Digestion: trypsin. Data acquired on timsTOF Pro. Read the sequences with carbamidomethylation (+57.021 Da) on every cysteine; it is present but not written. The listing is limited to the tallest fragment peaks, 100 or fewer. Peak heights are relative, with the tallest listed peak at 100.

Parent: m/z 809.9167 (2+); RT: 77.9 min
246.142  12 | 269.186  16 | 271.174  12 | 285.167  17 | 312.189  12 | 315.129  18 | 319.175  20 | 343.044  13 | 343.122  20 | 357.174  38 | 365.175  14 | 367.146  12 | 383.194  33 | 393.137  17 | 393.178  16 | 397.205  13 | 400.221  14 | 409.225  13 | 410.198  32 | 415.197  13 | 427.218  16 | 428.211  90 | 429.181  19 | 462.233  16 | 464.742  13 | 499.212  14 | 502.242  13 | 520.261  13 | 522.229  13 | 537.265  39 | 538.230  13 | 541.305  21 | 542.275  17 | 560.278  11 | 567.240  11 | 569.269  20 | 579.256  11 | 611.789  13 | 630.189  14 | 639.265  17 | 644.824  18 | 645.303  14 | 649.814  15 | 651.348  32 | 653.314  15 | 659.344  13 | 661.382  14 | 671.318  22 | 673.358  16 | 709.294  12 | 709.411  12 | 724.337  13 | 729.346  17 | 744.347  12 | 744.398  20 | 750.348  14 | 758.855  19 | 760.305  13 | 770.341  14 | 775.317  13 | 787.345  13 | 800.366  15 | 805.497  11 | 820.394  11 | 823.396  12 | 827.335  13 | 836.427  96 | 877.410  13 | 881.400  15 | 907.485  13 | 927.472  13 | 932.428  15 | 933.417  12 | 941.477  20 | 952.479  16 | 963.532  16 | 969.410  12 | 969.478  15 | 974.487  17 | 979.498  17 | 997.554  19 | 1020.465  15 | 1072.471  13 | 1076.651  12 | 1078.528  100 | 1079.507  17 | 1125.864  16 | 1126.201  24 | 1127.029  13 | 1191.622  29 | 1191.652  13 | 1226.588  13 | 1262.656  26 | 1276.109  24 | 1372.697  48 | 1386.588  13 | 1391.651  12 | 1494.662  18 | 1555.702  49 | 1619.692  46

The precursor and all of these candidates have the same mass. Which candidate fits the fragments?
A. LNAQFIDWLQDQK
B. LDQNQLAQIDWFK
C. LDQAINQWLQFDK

C, peptide LDQAINQWLQFDK. b and y ion matches: 0 for A, 4 for B and 9 for C.

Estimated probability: 99%
Peak annotations:
1078.528,y8
836.427,y6
428.211,b4
1372.697,y11-H2O
537.265,y4
357.174,b3
410.198,b4-H2O
1191.622,y9
1262.656,y10
541.305,b5
941.477,a8
315.129,internal-DQA
969.478,b8